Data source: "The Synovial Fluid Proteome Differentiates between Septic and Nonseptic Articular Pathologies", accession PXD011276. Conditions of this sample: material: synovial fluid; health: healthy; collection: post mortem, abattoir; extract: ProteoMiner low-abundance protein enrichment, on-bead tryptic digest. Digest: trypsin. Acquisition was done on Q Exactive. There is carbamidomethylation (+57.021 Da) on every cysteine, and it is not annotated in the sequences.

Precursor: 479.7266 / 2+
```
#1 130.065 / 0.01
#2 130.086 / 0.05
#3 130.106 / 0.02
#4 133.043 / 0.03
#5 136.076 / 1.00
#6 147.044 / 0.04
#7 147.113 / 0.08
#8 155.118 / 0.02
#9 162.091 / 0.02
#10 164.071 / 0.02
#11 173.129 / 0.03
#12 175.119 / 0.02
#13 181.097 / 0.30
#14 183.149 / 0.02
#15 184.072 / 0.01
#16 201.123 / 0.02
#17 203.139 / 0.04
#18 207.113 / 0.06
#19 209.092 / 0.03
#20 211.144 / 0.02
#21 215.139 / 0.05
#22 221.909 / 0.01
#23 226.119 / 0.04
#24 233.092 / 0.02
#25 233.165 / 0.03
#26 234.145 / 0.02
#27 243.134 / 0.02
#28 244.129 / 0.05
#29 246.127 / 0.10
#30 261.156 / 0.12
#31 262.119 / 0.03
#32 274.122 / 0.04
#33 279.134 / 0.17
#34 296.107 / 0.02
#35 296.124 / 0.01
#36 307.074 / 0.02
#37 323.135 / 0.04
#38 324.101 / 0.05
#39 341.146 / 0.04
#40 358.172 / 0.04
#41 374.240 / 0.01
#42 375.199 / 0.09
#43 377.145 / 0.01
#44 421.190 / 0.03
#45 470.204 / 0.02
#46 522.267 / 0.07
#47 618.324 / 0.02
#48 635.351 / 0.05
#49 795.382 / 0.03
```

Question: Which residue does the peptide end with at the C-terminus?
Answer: Lysine, symbol K.

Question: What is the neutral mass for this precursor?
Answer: Multiplying (m/z − 1.00728) by 2 gives a neutral mass of 957.439 Da.

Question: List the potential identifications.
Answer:
1. YCLFNNK (0.99)

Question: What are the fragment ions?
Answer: y1 147.113 | y2 261.156 | y3 375.199 | y4 522.267 | y5 635.351 | y6 795.382 | b2 324.101 | y1-NH3 130.086 | y2-NH3 244.129 | y3-NH3 358.172 | y5-NH3 618.324 | a2 296.107 | int. CL-CO 246.127 | int. FN 262.119 | int. CL 274.122 | int. CLF 421.190 | imm C(cam) 133.043 | imm Y 136.076

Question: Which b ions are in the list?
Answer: b2.

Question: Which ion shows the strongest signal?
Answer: m/z 136.076, ion imm Y, the immonium ion of tyrosine.

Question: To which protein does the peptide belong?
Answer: AIG1-type G domain-containing protein (F7BTI3), residues 188 to 194 (shared; other genes: 1).

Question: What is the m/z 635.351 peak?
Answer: At m/z 635.351 the ion is y5, which denotes the last 5 residues (LFNNK), charge 1+.